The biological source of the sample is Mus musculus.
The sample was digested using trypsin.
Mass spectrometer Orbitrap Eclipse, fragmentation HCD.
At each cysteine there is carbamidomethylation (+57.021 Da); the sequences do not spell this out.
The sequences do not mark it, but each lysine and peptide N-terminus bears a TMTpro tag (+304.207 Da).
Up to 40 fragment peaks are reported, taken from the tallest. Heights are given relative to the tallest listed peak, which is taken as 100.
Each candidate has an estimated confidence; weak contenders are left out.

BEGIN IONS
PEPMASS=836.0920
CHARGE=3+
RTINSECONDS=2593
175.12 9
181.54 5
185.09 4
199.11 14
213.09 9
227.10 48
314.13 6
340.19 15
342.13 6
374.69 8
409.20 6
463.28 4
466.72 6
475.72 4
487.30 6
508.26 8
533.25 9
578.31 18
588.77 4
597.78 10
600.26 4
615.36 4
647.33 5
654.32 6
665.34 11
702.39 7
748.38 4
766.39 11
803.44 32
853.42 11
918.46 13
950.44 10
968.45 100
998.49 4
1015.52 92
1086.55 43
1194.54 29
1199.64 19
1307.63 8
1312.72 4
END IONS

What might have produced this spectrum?
GTDSTSDPELIAPDTSQALQR [0.99]

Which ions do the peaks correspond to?
y1 175.12, y4 487.30, y5 615.36, y6 702.39, y7 803.44, y8 918.46, y9 1015.52, y9^2+ 508.26, y10 1086.55, y11 1199.64, y12 1312.72, b2 463.28, b3 578.31, b4 665.34, b5 766.39, b6 853.42, b7 968.45, b9 1194.54, b10 1307.63, y9-NH3 998.49, b4-H2O 647.33, b5-H2O 748.38, b7-H2O 950.44, internal-DP-CO 185.09, internal-PE-CO 199.11, internal-DP 213.09, internal-PE 227.10, internal-PDT 314.13, internal-PEL 340.19, internal-DPE 342.13, internal-PDTSQA 600.26

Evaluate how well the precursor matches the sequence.
m/z calculated: 836.0913. Resulting error: +0.9 ppm.

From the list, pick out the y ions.
y1, y4, y5, y6, y7, y8, y9, y10, y11 and y12.

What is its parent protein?
NAC-alpha domain-containing protein 1 (Nacad, Q5SWP3), residues 868 to 888.

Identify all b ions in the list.
b2, b3, b4, b5, b6, b7, b9 and b10.